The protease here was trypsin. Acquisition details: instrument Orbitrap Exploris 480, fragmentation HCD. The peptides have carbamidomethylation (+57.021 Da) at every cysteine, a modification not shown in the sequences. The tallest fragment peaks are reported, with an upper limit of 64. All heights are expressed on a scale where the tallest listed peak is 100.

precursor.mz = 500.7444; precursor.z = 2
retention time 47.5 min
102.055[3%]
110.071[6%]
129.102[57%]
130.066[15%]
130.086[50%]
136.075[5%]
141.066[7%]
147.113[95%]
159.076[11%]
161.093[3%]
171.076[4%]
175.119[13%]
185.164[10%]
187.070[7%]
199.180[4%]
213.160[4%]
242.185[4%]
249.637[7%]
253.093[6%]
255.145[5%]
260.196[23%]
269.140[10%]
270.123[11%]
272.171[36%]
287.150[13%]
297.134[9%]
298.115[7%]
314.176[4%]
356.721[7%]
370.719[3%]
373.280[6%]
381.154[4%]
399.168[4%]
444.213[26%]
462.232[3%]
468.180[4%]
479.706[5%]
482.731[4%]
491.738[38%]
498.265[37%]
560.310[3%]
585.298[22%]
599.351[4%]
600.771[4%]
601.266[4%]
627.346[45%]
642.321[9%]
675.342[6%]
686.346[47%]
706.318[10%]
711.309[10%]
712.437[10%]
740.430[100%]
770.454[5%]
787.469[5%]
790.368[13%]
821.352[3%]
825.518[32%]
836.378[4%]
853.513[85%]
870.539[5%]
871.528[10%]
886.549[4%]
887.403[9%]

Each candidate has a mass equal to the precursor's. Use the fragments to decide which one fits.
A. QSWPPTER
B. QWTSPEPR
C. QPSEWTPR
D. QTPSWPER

(B)

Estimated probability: 99%
Fragment matches: imm(E) 102.055, y(1) 175.119, y(4)++ 249.637, y(2)-NH3 255.145, y(2) 272.171, a(2) 287.150, b(2)-H2O 297.134, b(2)-NH3 298.115, b(3)-NH3 399.168, parent-H2O++ 491.738, y(4) 498.265, y(5) 585.298, y(6) 686.346, b(6)-H2O 711.309